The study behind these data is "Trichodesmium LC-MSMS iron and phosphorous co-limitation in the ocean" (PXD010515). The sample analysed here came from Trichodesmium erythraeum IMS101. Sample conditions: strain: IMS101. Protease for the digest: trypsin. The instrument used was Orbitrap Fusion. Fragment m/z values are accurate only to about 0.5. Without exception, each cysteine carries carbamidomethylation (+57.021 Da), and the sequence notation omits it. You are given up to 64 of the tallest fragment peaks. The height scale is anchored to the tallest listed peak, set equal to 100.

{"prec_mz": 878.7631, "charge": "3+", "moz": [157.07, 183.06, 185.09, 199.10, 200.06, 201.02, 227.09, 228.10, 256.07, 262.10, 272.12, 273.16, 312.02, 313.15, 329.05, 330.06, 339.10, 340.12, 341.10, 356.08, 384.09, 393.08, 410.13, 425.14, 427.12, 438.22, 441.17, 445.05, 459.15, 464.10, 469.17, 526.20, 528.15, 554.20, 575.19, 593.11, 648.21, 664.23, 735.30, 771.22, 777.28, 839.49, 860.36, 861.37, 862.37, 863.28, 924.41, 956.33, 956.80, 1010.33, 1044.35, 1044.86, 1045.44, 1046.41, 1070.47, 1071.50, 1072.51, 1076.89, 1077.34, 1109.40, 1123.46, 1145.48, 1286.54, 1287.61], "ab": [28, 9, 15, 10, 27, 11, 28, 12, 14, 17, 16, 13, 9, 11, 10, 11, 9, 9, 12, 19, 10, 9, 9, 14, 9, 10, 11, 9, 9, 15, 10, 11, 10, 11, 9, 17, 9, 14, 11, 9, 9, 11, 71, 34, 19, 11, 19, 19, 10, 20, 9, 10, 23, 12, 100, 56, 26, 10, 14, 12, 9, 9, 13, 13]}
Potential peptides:
  AIAQVGAISAGNDEEVGKM(+15.99)IAEAMDK | near certain, 99%
Precursor mass error: -0.1 ppm; Intensity explained: 22%; Taxon: Trichodesmium erythraeum; Neutral mass: 2633.267 Da; Residues the ladder does not order: A1-I2, V5-I8, S9-V16, G17-K18, D25-K26
Labelled peaks: 157.07 [a2] | 924.41 [y8] | 956.33 [y18++] | 593.11 [y5] | 262.10 [y2] | 185.09 [b2] | 464.10 [y4] | 664.23 [y6] | 256.07 [b3] | 1109.40 [y10] | 839.49 [y15-H2O++] | 384.09 [b4] | 1076.89 [y21++ or b22-H2O++] | 575.19 [y5-H2O] | 777.28 [y7] | 393.08 [y3]